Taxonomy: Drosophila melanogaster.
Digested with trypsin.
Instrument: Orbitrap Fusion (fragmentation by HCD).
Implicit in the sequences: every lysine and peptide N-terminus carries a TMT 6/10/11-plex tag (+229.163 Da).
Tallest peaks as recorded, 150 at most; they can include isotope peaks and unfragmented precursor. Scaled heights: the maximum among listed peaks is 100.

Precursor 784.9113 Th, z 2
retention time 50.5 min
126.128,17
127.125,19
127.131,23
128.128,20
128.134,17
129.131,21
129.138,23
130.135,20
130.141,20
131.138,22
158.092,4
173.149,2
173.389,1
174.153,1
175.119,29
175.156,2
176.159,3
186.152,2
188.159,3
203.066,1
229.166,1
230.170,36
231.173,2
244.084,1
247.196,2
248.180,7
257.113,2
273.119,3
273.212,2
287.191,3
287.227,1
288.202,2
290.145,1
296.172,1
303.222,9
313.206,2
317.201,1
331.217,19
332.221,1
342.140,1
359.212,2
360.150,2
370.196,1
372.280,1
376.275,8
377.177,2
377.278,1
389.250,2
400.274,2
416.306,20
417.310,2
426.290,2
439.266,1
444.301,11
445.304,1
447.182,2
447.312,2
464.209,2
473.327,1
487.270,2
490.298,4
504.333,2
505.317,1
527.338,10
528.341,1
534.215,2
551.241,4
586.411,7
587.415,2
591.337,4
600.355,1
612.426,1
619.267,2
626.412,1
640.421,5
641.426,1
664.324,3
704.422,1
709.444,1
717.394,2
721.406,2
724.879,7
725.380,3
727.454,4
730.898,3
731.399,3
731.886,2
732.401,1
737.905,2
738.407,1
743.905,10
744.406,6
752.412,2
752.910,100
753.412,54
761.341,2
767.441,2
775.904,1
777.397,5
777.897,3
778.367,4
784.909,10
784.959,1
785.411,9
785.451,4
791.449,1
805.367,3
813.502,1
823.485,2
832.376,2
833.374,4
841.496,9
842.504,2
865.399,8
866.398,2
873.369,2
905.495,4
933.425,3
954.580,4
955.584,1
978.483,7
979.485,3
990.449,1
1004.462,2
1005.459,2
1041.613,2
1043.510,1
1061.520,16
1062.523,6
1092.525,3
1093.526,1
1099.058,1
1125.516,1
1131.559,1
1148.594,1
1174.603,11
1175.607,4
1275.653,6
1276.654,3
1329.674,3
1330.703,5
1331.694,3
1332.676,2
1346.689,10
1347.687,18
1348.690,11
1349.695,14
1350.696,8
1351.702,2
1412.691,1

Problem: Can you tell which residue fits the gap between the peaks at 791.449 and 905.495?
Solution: It works out to 114.046, which fits asparagine (N) (residue mass 114.043).

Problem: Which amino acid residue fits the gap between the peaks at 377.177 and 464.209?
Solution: Difference 87.032, in line with serine (S) (residue mass 87.032).

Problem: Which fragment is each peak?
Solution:
175.119	y1 +R
290.145	y2 +D
377.177	y3 +S
464.209	y4 +S
551.241	y5 +S
664.324	y6 +I
778.367	y7 +N
865.399	y8 +S
978.483	y9 +I
1125.516	y10 +M(ox)
331.217	b1 +T
444.301	b2 +I
591.337	b3 +M(ox)
704.422	b4 +I
791.449	b5 +S
905.495	b6 +N
158.092	y1-NH3
273.119	y2-NH3
360.150	y3-NH3
447.182	y4-NH3
534.215	y5-NH3
761.341	y7-NH3
1061.520	y10-CH4SO
1174.603	y11-CH4SO
426.290	b2-H2O
527.338	b3-CH4SO
640.421	b4-CH4SO
727.454	b5-CH4SO
841.496	b6-CH4SO
954.580	b7-CH4SO
1041.613	b8-CH4SO
1330.703	b11-CH4SO
303.222	a1
416.306	a2
752.910	prec-CH4SO^2
775.904	prec-H2O^2
784.909	prec^2
230.170	cleaved tag
126.128	reporter ion
127.125	reporter ion
127.131	reporter ion
128.128	reporter ion
128.134	reporter ion
129.131	reporter ion
129.138	reporter ion
130.135	reporter ion
130.141	reporter ion
131.138	reporter ion
231.173	cleaved tag+i
332.221	b1+i
417.310	a2+i
445.304	b2+i
528.341	b3-CH4SO+i
641.426	b4-CH4SO+i
753.412	prec-CH4SO^2+i
785.411	prec^2+i
842.504	b6-CH4SO+i
866.398	y8+i
955.584	b7-CH4SO+i
979.485	y9+i
1062.523	y10-CH4SO+i
1175.607	y11-CH4SO+i

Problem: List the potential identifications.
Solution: TIM(ox)ISNISSSDR [near certain]

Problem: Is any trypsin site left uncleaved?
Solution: No missed cleavages.

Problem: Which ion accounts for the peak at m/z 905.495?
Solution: Peak m/z 905.495 -> b6: the first 6 residues (TIMISN), charge 1+.

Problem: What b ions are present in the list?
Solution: b1, b2, b3, b4, b5 and b6.